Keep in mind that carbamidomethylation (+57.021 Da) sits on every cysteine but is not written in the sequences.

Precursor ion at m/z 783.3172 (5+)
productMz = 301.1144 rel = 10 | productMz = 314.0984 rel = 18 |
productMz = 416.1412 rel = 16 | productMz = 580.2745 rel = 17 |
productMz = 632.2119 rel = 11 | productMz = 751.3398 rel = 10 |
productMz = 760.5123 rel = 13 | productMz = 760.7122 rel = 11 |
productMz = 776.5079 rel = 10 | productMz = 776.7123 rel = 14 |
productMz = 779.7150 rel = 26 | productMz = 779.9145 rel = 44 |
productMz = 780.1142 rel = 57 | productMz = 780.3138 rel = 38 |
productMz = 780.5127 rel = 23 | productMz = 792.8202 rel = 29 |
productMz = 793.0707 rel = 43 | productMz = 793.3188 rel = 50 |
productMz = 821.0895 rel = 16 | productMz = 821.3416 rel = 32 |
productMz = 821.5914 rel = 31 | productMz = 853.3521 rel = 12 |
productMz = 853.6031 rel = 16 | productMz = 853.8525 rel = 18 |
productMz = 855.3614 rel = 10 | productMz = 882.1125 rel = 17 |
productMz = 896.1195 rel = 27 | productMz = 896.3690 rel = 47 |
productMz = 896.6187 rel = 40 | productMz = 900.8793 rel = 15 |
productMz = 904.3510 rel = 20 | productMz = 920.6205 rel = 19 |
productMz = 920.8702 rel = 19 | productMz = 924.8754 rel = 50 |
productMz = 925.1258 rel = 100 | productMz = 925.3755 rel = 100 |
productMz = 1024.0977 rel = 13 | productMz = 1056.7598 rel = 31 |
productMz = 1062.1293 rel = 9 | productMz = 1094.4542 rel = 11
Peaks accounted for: 314.0984 [b3-H2O]; 580.2745 [y6]; 632.2119 [b6]; 779.7150 [parent-H2O^5+]; 779.9145 [parent-NH3^5+]; 780.1142 [parent-NH3^5+ M+1]; 780.3138 [parent-NH3^5+ M+2]; 780.5127 [parent-NH3^5+ M+3]; 855.3614 [y16-H3PO4^2+]; 904.3510 [y16^2+]; 1056.7598 [y28^3+]; 1094.4542 [y29^3+]
Peptide call: DTDGNEIGEETKDEQEDTVAEHS[Phospho]DHEENVTAM[Oxidation]GGK
Est. probability: 50%
Other candidates: DTDGNEIGEETKDEQEDTVAEHSDHEENVT[Phospho]AM[Oxidation]GGK - 10%; another sequence or form - 40%
Measured neutral mass: 3911.550 Da

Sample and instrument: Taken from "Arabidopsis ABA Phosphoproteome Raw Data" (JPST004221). The sample comes from Arabidopsis thaliana. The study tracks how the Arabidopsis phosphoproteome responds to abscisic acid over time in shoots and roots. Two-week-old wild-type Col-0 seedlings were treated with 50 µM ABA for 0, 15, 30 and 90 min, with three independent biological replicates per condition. Conditions of this sample: strain: Col-0; genotype: wild type; material: root; treatment: abscisic acid (ABA); dose: 50 µM; time: 0 min; extract: phosphopeptide enrichment (HAMMOC). Enzyme used for proteolysis: trypsin. Note that the data were acquired on Q Exactive with HCD fragmentation.